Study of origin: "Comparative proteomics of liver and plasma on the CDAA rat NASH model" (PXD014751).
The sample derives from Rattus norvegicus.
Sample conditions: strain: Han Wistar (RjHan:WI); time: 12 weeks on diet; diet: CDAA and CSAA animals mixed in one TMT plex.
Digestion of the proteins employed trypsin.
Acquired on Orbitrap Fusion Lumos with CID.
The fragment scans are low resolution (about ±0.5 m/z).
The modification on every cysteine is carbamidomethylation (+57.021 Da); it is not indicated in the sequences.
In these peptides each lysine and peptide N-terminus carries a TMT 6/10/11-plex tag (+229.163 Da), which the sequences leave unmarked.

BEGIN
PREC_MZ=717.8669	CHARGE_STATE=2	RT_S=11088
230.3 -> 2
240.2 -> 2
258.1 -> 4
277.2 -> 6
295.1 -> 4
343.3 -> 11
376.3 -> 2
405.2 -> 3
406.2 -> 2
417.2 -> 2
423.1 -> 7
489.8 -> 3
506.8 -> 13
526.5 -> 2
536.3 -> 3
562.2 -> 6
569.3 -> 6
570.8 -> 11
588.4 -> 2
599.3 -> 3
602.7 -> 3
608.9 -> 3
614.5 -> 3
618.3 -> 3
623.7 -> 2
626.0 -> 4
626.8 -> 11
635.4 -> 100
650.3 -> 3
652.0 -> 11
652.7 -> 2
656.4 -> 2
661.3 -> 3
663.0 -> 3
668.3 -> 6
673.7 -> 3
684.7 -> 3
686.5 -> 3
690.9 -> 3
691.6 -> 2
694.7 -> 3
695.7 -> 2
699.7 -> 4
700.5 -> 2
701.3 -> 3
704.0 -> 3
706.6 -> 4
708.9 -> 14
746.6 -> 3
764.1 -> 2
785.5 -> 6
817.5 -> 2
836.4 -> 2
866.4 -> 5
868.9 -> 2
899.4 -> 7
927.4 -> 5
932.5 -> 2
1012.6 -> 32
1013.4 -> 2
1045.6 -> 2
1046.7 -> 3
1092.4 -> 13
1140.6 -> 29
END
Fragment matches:
295.1,y2 +EF
423.1,y3 +Q
536.3,y4 +L
650.3,y5 +N
866.4,y7 +SE
1092.4,y9 +PE
343.3,b1 +L
569.3,b3 +PE
656.4,b4 +S
785.5,b5 +E
899.4,b6 +N
1012.6,b7 +L
1140.6,b8 +Q
277.2,y2-H2O
405.2,y3-H2O
708.9,parent-H2O++
1013.4,b7 isotope
Possible peptides:
  LPESENLQEF 0.99
Monoisotopic mass: 1433.7241 Da | Explained intensity: 37% | Bond coverage: 7 of 9 | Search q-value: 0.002 | Protein: Fatty acid synthase (Fasn, P12785) | Position in protein: 13-22 | Specificity: one end was not made by the enzyme | Order not shown by the fragments: P2-E3, E9-F10